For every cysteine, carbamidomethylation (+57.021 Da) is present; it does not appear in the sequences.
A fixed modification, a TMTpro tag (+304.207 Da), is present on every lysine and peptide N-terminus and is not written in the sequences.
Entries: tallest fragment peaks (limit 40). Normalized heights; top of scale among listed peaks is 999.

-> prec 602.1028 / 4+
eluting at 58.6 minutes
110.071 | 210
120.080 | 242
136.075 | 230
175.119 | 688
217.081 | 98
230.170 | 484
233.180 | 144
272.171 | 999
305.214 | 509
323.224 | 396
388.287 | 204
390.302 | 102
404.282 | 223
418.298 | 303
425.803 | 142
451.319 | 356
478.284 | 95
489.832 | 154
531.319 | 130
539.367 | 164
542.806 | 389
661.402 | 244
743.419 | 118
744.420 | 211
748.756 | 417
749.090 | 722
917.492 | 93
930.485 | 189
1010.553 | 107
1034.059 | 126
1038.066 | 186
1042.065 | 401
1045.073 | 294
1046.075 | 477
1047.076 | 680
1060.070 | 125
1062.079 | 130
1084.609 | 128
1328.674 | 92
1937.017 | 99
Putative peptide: LKQVEDEKNSFR
Confidence in the match: 99%
Modified residues: only the fixed ones
Formula: C88[13C]21H180N22[15N]6O31
Precursor error: -3.1 ppm
Share of listed intensity explained: 29%
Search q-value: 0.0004
Protein: Myosin-9 (MYH9, P35579)
Residues: 1331-1342
Observed mass: 2404.382 Da
Residues the ladder does not order: E5-D6, K8-F11
Peak annotations:
175.119  y1
478.284  y5²⁺
1084.609  y6
542.806  y6²⁺
1328.674  y8
418.298  b1
425.803  b2²⁺
489.832  b3²⁺
539.367  b4²⁺
661.402  b6²⁺
390.302  a1
120.080  imm(F)
305.214  intact tag

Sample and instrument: This sample is of Homo sapiens origin. The digesting enzyme was trypsin. The measurements used Orbitrap Exploris 480 as the mass spectrometer and HCD for fragmentation.